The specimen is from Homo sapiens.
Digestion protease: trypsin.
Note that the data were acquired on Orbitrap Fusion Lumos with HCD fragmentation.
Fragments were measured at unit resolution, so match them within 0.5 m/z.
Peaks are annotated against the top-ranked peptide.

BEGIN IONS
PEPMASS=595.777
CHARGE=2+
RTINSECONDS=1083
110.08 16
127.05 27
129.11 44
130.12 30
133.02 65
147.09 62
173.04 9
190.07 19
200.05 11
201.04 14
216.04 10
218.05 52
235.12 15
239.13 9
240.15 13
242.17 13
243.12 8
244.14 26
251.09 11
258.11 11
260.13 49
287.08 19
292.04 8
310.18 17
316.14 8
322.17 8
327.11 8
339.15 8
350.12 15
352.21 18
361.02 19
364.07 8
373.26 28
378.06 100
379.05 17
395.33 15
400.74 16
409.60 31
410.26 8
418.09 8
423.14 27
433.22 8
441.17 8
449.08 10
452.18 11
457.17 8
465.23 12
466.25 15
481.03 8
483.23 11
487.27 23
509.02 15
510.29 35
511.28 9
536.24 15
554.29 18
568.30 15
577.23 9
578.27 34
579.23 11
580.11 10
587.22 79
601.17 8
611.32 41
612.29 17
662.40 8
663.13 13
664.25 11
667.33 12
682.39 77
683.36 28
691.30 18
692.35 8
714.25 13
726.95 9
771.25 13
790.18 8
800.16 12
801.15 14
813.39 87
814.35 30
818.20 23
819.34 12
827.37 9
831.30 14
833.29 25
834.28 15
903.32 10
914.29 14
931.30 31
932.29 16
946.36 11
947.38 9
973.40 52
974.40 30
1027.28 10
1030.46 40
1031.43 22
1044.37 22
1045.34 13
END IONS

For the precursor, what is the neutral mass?
1189.539 Da, which is the difference m/z − 1.00728 multiplied by 2.

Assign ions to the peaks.
147.09: y1 +K, 260.13: y2 +L, 373.26: y3 +L, 510.29: y4 +H, 611.32: y5 +T, 682.39: y6 +A, 813.39: y7 +M, 973.40: y8 +C[Carbamidomethyl], 487.27: y8(2+), 1030.46: y9 +G, 218.05: b2 +C[Carbamidomethyl]G, 378.06: b3 +C[Carbamidomethyl], 509.02: b4 +M, 818.20: b7 +ATH, 409.60: b7(2+), 931.30: b8 +L, 1044.37: b9 +L, 129.11: y1-H2O, 242.17: y2-H2O, 200.05: b2-H2O, 663.13: b6-H2O, 457.17: b8-H2O(2+), 133.02: a1, 190.07: a2, 350.12: a3, 790.18: a7, 110.08: Imm-H, 379.05: b3 isotope, 511.28: y4 isotope, 612.29: y5 isotope, 683.36: y6 isotope, 814.35: y7 isotope, 819.34: b7 isotope, 932.29: b8 isotope, 974.40: y8 isotope, 1031.43: y9 isotope, 1045.34: b9 isotope

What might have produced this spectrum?
C[Carbamidomethyl]GC[Carbamidomethyl]MATHLLK
Est. probability: 99%